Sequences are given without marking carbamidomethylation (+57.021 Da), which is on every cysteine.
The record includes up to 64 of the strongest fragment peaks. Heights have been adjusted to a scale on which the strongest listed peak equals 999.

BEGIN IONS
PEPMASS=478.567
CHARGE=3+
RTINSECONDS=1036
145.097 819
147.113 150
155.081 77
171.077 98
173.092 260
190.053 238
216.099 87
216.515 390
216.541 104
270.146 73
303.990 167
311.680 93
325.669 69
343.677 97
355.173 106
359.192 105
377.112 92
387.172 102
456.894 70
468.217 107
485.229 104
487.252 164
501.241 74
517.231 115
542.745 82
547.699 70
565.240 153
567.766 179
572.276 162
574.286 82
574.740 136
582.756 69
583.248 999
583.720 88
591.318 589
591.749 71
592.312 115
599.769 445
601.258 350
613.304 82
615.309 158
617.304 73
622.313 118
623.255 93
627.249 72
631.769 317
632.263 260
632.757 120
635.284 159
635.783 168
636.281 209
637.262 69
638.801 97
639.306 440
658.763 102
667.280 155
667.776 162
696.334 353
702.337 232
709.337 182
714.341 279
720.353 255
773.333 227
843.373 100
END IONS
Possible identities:
1) EAREDLESQQTK (probable, 90%)
Modified residues: none
Formula: C57H96N18O25
Share of listed intensity explained: 33%
Bonds covered: 4 of 11
Protein: Mitochondrial potassium channel (CCDC51, Q5E9Q3)
Protein positions: 113-124
Observed mass: 1432.679 Da
Residues whose order the peaks leave open: E1-A2, R3-D5, E7-T11
Peak identities: 147.113 = y1 +K, 720.353 = y6, 617.304 = y10++, 601.258 = b5, 714.341 = b6 +L, 359.192 = y3-NH3, 487.252 = y4-NH3, 574.286 = y5-NH3, 702.337 = y6-H2O, 468.217 = b4-H2O, 583.248 = b5-H2O, 696.334 = b6-H2O, 635.284 = b11-H2O++, 635.783 = b11-NH3++, 173.092 = a2, 636.281 = b11-NH3++ isotope

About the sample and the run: This one is from Bos taurus. Recorded for this sample: material: testes parenchyma. The proteins underwent trypsin digestion. The fragmentation method was HCD, and the measurements were made on Q Exactive.